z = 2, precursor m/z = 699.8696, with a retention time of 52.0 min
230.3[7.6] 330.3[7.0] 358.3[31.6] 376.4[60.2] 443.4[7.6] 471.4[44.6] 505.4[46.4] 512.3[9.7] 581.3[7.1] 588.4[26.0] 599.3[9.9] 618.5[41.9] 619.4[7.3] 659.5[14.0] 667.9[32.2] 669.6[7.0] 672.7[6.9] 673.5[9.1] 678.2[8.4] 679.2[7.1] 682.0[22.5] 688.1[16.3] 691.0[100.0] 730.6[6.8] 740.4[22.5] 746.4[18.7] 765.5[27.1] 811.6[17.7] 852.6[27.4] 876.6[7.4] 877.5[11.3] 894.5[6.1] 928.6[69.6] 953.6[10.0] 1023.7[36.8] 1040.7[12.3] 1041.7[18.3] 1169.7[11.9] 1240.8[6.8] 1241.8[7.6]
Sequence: QTESTSFLEK[TMT6plex]
Reliability: 0.99
Runners-up: none found
Modified residues: a TMT 6/10/11-plex tag on K10 | Formula: C58[13C]4H100N13[15N]O22 | Precursor error: +0.4 ppm | Intensity explained: 52% | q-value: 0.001 | Source protein: Proteasome subunit alpha type-6 (PSMA6, P60900) | Location: 172-181 | Protein's organism: Homo sapiens | Neutral mass: 1397.725 Da | Order not shown by the fragments: Q1-T2
Fragment ions:
m/z 230.3: b2
m/z 358.3: y1-H2O
m/z 376.4: y1
m/z 505.4: y2
m/z 618.5: y3
m/z 619.4: y3 iso1
m/z 691.0: precursor-H2O²⁺
m/z 765.5: y4
m/z 852.6: y5
m/z 876.6: b8-H2O
m/z 877.5: b8-NH3
m/z 894.5: b8
m/z 953.6: y6
m/z 1023.7: b9 or y7-NH3
m/z 1040.7: y7
m/z 1169.7: y8

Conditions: Organism of origin: Homo sapiens. Sample conditions: run type: fraction series; strain: Jurkat; material: cells; health: T-cell acute lymphoblastic leukemia cell line; time: 4 hours; tmt channels: vehicle (DMSO) x3, ALV1 1 µM, ALV2 1 µM; fraction: 12. Digest: trypsin. The instrument in this experiment was Orbitrap Fusion Lumos; ions were fragmented by CID. MS2 resolution: low (0.5 m/z tolerance).